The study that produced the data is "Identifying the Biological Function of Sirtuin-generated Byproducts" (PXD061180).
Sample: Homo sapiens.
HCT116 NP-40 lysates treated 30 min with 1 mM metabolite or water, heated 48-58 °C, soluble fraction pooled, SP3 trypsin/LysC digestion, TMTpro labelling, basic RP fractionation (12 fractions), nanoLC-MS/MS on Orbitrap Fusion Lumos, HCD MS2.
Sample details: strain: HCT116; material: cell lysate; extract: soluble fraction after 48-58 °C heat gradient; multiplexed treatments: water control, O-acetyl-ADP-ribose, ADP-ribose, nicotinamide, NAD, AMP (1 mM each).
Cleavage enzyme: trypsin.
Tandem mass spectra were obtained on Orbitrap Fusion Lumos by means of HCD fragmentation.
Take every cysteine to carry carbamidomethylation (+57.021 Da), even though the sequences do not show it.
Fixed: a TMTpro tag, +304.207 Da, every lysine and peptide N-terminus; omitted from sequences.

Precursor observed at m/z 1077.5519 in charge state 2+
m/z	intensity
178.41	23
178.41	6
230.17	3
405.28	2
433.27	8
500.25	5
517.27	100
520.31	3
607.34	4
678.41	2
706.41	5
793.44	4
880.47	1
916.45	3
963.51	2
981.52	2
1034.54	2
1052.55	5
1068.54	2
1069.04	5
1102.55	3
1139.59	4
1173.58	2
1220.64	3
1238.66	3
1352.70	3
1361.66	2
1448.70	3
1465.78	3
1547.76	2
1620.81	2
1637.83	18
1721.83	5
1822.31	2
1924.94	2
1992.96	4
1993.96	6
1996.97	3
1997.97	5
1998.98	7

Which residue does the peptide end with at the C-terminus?
Arginine, i.e. R.

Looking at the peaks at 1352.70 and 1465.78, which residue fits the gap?
The difference is 113.08, which corresponds to leucine or isoleucine (L/I), residue mass 113.08.

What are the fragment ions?
m/z 517.27: y5+
m/z 916.45: y9+
m/z 1102.55: y11+ +SV
m/z 1173.58: y12+ +A
m/z 1361.66: y14+ +ST
m/z 1448.70: y15+ +S
m/z 1547.76: y16+ +V
m/z 1721.83: y18+ +SS
m/z 433.27: b1+ +Q
m/z 520.31: b2+ +S
m/z 607.34: b3+ +S
m/z 706.41: b4+ +V
m/z 793.44: b5+ +S
m/z 880.47: b6+ +S
m/z 981.52: b7+ +T
m/z 1052.55: b8+ +A
m/z 1139.59: b9+ +S
m/z 1238.66: b10+ +V
m/z 1352.70: b11+ +N
m/z 1465.78: b12+ +L
m/z 1637.83: b14+ +GD
m/z 500.25: y5-NH3+
m/z 963.51: b7-H2O+
m/z 1034.54: b8-H2O+
m/z 1220.64: b10-H2O+
m/z 1620.81: b14-NH3+
m/z 405.28: a1+
m/z 678.41: a4+
m/z 1068.54: precursor-H2O++
m/z 1069.04: precursor-NH3++

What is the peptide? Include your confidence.
QSSVSSTASVNLGDPGSTR
P(correct): 0.99
Not ruled out: n/a

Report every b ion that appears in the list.
b1, b2, b3, b4, b5, b6, b7, b8, b9, b10, b11, b12 and b14.

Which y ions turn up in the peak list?
y5, y9, y11, y12, y14, y15, y16 and y18.

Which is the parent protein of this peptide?
Erbin (ERBIN, Q96RT1), residues 1077 to 1095.